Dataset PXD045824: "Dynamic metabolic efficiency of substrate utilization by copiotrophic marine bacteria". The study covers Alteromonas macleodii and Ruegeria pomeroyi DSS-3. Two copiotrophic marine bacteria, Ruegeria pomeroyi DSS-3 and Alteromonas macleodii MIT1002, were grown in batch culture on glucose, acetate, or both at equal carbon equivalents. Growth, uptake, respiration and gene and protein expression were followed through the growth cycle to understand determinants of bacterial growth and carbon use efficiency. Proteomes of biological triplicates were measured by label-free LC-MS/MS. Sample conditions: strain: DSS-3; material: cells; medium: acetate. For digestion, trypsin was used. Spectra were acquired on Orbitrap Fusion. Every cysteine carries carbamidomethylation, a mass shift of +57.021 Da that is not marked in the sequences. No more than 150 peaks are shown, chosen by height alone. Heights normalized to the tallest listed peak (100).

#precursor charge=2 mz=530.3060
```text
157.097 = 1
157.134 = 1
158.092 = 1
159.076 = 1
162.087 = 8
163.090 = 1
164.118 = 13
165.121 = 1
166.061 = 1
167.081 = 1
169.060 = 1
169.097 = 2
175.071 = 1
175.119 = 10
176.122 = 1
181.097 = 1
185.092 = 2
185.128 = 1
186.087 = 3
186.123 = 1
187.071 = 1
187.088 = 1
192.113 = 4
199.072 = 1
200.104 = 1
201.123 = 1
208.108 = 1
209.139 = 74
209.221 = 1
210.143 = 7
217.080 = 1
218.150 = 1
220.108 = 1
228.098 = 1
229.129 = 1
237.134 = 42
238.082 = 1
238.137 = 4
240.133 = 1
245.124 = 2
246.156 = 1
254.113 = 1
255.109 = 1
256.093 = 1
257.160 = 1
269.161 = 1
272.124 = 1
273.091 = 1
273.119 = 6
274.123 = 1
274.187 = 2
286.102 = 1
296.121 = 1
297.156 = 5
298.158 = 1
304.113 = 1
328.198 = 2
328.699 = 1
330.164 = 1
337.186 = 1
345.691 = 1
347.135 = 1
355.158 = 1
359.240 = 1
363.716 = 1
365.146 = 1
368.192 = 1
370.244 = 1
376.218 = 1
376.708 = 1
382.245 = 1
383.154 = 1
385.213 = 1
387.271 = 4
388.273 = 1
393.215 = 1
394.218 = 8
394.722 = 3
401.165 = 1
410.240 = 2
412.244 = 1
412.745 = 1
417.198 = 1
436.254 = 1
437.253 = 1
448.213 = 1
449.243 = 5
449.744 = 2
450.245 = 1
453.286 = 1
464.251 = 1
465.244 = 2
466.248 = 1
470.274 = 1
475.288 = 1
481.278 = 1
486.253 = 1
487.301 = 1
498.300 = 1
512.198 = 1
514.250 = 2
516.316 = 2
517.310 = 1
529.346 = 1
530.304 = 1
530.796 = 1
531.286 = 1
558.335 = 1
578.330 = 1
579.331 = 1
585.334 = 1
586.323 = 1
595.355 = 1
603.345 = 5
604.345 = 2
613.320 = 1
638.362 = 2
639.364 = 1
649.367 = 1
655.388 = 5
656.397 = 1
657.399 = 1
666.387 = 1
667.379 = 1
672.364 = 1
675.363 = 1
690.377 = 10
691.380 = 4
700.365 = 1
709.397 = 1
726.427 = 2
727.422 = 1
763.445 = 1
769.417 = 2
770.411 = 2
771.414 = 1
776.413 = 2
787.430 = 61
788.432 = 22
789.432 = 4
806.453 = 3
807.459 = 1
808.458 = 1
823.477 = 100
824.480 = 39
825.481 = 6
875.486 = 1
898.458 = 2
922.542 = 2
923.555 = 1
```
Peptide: HVPAPAQIAR
Certainty: 0.99
Error: -1.0 ppm; Intensity explained: 60%; Backbone bonds with an ion: 9 of 9; Source protein: Large ribosomal subunit assembly factor BipA (typA, Q5LRU3); Residues: 191-200; Organism: Ruegeria pomeroyi; Precursor neutral mass: 1058.597 Da
Peak assignments:
mz,ion
175.119,y1
246.156,y2
359.240,y3
487.301,y4
558.335,y5
655.388,y6
328.198,y6++
726.427,y7
363.716,y7++
823.477,y8
412.244,y8++
922.542,y9
237.134,b2
158.092,y1-NH3
229.129,y2-NH3
470.274,y4-NH3
638.362,y6-NH3
709.397,y7-NH3
806.453,y8-NH3
209.139,a2
530.304,p++
157.134,internal-IA-CO
169.097,internal-PA
185.128,internal-IA
200.104,internal-AQ
240.133,internal-APA
297.156,internal-PAQ
337.186,internal-PAPA
368.192,internal-APAQ
410.240,internal-PAQI
465.244,internal-PAPAQ
481.278,internal-PAQIA
578.330,internal-PAPAQI
176.122,y1 iso1
210.143,a2 iso1
238.137,b2 iso1
298.158,internal-PAQ iso1
328.699,y6++ iso1
412.745,y8++ iso1
466.248,internal-PAPAQ iso1
579.331,internal-PAPAQI iso1
639.364,y6-NH3 iso1
656.397,y6 iso1
657.399,y6 iso2
807.459,y8-NH3 iso1
808.458,y8-NH3 iso2
824.480,y8 iso1
825.481,y8 iso2
Looks chimeric with: SGQPSSELVR (2+, m/z 530.28): b3 273.119, y2 274.187, y3 387.271, y4 516.316, y5 603.345, y6 690.377, y7 787.430